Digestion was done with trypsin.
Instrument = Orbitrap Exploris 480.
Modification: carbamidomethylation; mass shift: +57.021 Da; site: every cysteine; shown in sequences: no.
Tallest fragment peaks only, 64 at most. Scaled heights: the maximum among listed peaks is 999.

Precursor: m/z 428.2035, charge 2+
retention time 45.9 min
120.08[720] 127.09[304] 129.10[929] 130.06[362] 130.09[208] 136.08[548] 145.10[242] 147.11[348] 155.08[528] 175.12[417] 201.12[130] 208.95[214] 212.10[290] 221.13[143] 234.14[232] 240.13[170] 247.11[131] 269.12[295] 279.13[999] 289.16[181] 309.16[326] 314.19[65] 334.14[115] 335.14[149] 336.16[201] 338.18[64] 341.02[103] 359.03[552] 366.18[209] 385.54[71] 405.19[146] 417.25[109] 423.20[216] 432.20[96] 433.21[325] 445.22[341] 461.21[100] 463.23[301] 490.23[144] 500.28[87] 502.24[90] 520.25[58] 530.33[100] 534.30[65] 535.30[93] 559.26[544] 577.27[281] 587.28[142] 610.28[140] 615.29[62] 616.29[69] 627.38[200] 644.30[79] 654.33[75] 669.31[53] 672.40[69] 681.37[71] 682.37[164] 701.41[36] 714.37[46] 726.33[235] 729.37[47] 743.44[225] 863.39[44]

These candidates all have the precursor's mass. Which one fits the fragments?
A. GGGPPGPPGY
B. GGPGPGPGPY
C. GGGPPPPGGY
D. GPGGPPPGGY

Result: B, GGPGPGPGPY.

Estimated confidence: almost certain, 99%
Assigned peaks:
- imm(Y), 136.08
- b3, 212.10
- b4, 269.12
- y2, 279.13
- int(GPGP), 309.16
- y3, 336.16
- a5, 338.18
- b5, 366.18
- b6-H2O, 405.19
- b6, 423.20
- y4, 433.21
- int(PGPGPG), 463.23
- y5, 490.23
- b7-H2O, 502.24
- b7, 520.25
- b8-H2O, 559.26
- b8, 577.27
- y6, 587.28
- y7, 644.30